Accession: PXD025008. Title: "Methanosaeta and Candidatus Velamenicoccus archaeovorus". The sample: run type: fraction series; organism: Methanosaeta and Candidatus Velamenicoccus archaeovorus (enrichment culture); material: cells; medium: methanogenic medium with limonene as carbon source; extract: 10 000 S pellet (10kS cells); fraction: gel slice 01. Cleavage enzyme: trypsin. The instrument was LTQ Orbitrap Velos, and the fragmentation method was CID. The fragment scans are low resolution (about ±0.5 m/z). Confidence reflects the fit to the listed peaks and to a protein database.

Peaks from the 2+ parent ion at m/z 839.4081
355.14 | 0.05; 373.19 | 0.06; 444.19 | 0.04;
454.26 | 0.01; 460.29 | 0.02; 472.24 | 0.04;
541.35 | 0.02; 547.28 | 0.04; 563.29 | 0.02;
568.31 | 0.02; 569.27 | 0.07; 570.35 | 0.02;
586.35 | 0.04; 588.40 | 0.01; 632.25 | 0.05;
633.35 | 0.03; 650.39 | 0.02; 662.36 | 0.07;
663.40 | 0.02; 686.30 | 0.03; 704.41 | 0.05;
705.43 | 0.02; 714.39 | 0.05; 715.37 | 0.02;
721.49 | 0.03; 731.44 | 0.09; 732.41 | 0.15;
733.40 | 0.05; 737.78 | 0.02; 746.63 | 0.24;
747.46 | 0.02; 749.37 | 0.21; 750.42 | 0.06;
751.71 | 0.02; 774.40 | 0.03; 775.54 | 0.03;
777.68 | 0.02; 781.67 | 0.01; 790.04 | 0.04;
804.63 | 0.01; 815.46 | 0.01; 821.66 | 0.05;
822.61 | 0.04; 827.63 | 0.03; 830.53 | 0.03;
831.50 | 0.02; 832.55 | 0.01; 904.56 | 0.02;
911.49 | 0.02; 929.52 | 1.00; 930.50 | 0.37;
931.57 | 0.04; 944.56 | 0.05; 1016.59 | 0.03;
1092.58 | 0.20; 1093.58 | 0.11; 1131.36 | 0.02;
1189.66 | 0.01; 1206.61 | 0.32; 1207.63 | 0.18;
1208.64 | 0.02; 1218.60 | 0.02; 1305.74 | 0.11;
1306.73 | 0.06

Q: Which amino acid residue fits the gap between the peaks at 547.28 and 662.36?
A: Delta = 115.08; match: aspartate (D) (residue mass 115.03).

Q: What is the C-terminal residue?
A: Lysine (K)

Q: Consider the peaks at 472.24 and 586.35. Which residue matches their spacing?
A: Here the gap is 114.11, a match for asparagine (N) with its residue mass of 114.04.

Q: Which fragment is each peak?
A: 460.29: y4 | 547.28: y5 +S | 662.36: y6 +D | 929.52: y9 +PGL | 1092.58: y10 +Y | 1206.61: y11 +N | 746.63: y13++ +WV | 790.04: y14++ +S | 472.24: b4 | 586.35: b5 +N | 749.37: b6 +Y | 1016.59: b9 +PGL | 1218.60: b11 +DS | 911.49: y9-H2O | 454.26: b4-H2O | 568.31: b5-H2O | 569.27: b5-NH3 | 731.44: b6-H2O | 732.41: b6-NH3 | 721.49: a6 | 1305.74: y12 or b12 | 830.53: precursor-H2O++ | 570.35: b5-NH3 iso1 | 663.40: y6 iso1 | 733.40: b6-NH3 iso1 | 750.42: b6 iso1 | 930.50: y9 iso1 | 1093.58: y10 iso1 | 1207.63: y11 iso1

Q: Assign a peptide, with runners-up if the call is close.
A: VSWVNYPGLDSSPEK
Certainty: very high, 99%

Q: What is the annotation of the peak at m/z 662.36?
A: The peak at m/z 662.36 belongs to y6, i.e. the last 6 residues (DSSPEK), charge 1+.